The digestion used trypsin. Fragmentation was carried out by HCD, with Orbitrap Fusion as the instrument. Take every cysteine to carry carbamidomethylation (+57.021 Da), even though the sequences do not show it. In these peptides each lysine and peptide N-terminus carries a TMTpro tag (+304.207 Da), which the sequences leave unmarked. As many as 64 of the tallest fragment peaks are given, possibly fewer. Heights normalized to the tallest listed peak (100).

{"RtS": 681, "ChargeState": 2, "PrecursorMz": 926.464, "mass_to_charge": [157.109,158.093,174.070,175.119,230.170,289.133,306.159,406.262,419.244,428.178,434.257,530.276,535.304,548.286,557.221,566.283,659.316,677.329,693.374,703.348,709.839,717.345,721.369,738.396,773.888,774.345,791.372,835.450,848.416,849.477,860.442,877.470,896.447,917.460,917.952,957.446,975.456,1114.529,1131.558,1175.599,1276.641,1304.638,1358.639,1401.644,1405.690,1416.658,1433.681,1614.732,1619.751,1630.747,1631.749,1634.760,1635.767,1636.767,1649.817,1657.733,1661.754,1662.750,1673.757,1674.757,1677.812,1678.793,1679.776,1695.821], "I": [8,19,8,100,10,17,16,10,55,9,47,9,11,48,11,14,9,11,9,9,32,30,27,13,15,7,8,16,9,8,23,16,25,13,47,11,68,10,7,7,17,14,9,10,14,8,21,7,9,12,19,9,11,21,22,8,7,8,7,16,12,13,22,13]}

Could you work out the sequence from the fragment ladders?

Converting the precursor at m/z 926.464 (2+) to neutral mass gives 1850.913 Da.

With water plus a proton (19.018) as the starting point, the y ladder from the C-terminus reads:
y1 175.119: +156.101 = R
y2 306.159: +131.040 = M
y3 419.244: +113.085 = L/I
y4 548.286: +129.042 = E
y5 677.329: +129.043 = E
y6 791.372: +114.043 = N
y8 975.456: +184.084 = possibly P + S (order not shown)
y9 1131.558: +156.102 = R
Step from the last y ion to MH+: 720.36 = an unresolved gap

Beginning at a proton (1.007), read the b ions from the N-terminus:
b1 434.257: +433.250 = E with the terminal +304.21
b2 535.304: +101.047 = T
b(n) 721.369: +186.065 = possibly W, or A + D, or E + G (order not shown)
b(n) 877.470: +156.101 = R
b(n) 1175.599: +298.129 = an unresolved gap
b(n) 1304.638: +129.039 = E
b(n) 1433.681: +129.043 = E
b(n) 1677.812: +244.131 = possibly F + P, or L/I + M (order not shown)
Last b ion to MH+ minus water: 156.10 = R

What the steps support is ET(186.065 Da)R(184.084 Da)NEELMR; they leave the rest open. Mass does not tell L from I, so L stands for either.

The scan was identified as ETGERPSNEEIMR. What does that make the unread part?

186.065: GE, 186.064 by calculation
184.084: PS, 184.085 by calculation
The peptide's calculated mass is 1850.912 Da.

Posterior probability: 99%
Ion assignments:
  157.109 y1-H2O+
  158.093 y1-NH3+
  175.119 y1+
  289.133 y2-NH3+
  306.159 y2+
  406.262 a1+
  419.244 y3+
  428.178 internal PSNE
  434.257 b1+
  530.276 y4-H2O+
  535.304 b2+
  548.286 y4+
  557.221 internal PSNEE
  566.283 y9++
  659.316 y11++
  677.329 y5+
  693.374 a4+
  709.839 y12++
  717.345 b10++
  721.369 b4+
  773.888 b11++
  774.345 y6-NH3+
  791.372 y6+
  849.477 a5+
  860.442 b5-NH3+
  877.470 b5+
  917.460 precursor-H2O++
  917.952 precursor-NH3++
  957.446 y8-H2O+
  975.456 y8+
  1114.529 y9-NH3+
  1131.558 y9+
  1175.599 b8+
  1276.641 a9+
  1304.638 b9+
  1401.644 y12-NH3+
  1405.690 a10+
  1416.658 b10-NH3+
  1433.681 b10+
  1649.817 a12+
  1677.812 b12+